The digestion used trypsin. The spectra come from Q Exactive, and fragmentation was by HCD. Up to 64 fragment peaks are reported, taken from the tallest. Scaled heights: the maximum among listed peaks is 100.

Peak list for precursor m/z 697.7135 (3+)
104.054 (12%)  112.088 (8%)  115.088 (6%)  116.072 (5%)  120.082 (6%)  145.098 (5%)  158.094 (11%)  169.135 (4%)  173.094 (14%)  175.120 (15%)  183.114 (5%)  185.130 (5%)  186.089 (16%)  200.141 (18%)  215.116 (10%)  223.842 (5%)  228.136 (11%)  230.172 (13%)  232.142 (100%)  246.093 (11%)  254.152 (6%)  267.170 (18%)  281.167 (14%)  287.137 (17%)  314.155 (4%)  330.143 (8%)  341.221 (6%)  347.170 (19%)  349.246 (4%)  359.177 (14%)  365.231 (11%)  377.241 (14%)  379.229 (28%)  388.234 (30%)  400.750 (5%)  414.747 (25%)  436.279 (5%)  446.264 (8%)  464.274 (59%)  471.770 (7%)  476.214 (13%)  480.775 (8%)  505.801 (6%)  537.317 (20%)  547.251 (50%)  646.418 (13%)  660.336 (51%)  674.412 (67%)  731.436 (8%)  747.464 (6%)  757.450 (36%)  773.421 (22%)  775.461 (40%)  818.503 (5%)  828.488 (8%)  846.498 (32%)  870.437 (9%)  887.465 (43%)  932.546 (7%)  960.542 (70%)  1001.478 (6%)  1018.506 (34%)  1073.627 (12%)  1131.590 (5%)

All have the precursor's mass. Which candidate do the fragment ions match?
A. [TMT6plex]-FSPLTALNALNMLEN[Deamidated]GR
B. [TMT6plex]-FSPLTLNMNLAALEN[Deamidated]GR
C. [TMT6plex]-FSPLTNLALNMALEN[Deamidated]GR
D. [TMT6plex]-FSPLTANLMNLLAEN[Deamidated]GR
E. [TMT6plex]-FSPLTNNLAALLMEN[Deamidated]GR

The peptide is [TMT6plex]-FSPLTANLMNLLAEN[Deamidated]GR (D). Matches among the b and y ions: 11 for A, 9 for B, 11 for C, 17 for D and 8 for E.

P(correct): 99%
Peak labels: 104.054 is Imm-M, 112.088 is Imm-R-NH3, 120.082 is Imm-F, 145.098 is int(TA-CO), 158.094 is y1-NH3, 173.094 is int(TA), 175.120 is y1, 185.130 is int(LA), 186.089 is int(AN), 200.141 is int(NL-CO), 215.116 is y2-NH3, 228.136 is int(NL), 230.172 is whole tag, 232.142 is y2, 246.093 is int(MN), 287.137 is int(TAN), 330.143 is y3-NH3, 341.221 is int(NLL), 347.170 is y3, 349.246 is a1, 359.177 is int(NLM), 377.241 is b1, 436.279 is a2, 446.264 is b2-H2O, 464.274 is b2, 476.214 is y4, 547.251 is y5, 646.418 is a4, 660.336 is y6, 674.412 is b4, 747.464 is a5, 757.450 is b5-H2O, 773.421 is y7, 775.461 is b5, 818.503 is a6, 828.488 is b6-H2O, 846.498 is b6, 870.437 is y8-NH3, 887.465 is y8, 932.546 is a7, 960.542 is b7, 1001.478 is y9-NH3, 1018.506 is y9, 1073.627 is b8, 1131.590 is y10